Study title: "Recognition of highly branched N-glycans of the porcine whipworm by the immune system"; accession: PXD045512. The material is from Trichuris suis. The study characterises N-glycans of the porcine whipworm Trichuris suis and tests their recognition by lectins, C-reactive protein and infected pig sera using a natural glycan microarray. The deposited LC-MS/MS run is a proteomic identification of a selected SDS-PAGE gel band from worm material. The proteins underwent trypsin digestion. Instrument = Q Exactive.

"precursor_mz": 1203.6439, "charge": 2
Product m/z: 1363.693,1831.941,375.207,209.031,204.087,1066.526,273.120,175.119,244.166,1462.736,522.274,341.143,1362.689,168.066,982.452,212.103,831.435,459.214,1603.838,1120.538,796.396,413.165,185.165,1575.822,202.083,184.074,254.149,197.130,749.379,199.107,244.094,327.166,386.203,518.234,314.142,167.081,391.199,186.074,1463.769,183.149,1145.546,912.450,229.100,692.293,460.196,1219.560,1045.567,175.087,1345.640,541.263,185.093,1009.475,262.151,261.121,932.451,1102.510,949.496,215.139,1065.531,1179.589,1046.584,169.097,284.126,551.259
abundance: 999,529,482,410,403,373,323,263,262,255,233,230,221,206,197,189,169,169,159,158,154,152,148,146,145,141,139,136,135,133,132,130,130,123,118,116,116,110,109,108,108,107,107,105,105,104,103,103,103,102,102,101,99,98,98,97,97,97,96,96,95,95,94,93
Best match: SNAIAFQVIVPSLPGYAFSQ[Deamidated]APK [0.90]
Modified residues: deamidation on Q20; Theoretical neutral mass: 2405.2631 Da; Precursor error: +4.2 ppm; Explained intensity: 29%; Cleavages seen: 11 of 22; Order not fixed by the main ion series: S1-N2, A5-V8, P11-S12, P14-G15, A17-A21, P22-K23
Matched peaks: 184.074 is b2-H2O | 202.083 is b2 | 244.166 is y2 | 273.120 is b3 | 386.203 is b4 | 749.379 is y7 | 831.435 is b8 | 912.450 is y8 | 1066.526 is y10 | 1179.589 is y11 | 1363.693 is y13 | 1462.736 is y14 | 1575.822 is y15